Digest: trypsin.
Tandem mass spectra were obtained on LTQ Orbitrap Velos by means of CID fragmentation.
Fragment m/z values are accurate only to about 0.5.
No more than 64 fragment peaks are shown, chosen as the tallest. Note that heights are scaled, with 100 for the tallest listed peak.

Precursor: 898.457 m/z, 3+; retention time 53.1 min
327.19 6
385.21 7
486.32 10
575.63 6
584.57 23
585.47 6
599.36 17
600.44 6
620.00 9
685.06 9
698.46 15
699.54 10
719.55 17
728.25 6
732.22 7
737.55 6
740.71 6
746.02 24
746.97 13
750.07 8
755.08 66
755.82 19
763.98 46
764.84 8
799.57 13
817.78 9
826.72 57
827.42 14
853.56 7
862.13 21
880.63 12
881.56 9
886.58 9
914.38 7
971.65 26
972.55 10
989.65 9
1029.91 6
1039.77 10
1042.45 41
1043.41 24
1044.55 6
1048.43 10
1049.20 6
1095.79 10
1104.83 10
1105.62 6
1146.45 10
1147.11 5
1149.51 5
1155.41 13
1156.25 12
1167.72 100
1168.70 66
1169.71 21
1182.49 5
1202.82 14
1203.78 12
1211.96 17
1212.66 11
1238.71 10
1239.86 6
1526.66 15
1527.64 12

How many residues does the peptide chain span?
26 residues.

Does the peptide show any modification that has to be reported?
Yes, the following: oxidation on M5.

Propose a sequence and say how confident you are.
SQHEM(+15.99)DGLGAPQTSAPVATTVITIPR, probability 98%

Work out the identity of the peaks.
385.21 (y3); 486.32 (y4); 599.36 (y5); 698.46 (y6); 799.57 (y7); 971.65 (y9); 1167.72 (y11); 584.57 (y11²⁺); 1238.71 (y12); 620.00 (y12²⁺); 826.72 (y16²⁺); 914.38 (b8); 1042.45 (b10); 685.06 (b13²⁺); 728.25 (b14²⁺); 1526.66 (b15); 763.98 (b15²⁺); 1048.43 (b21²⁺); 1104.83 (b22²⁺); 1155.41 (b23²⁺); 1211.96 (b24²⁺); 719.55 (b14-H2O²⁺); 755.08 (b15-H2O²⁺); 989.65 (b20-H2O²⁺); 1095.79 (b22-H2O²⁺); 1202.82 (b24-H2O²⁺); 862.13 (y17²⁺ or b17²⁺); 600.44 (y5+i); 972.55 (y9+i); 1043.41 (b10+i); 1168.70 (y11+i); 1527.64 (b15+i)

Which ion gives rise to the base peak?
m/z: 1167.72 | Ion: y11 | Description: the last 11 residues (PVATTVITIPR), charge 1+

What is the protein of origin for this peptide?
Interferon induced transmembrane protein 1 (IFITM1, A0A5G2QKE0), residues 27 to 52 (shared; other genes: 6).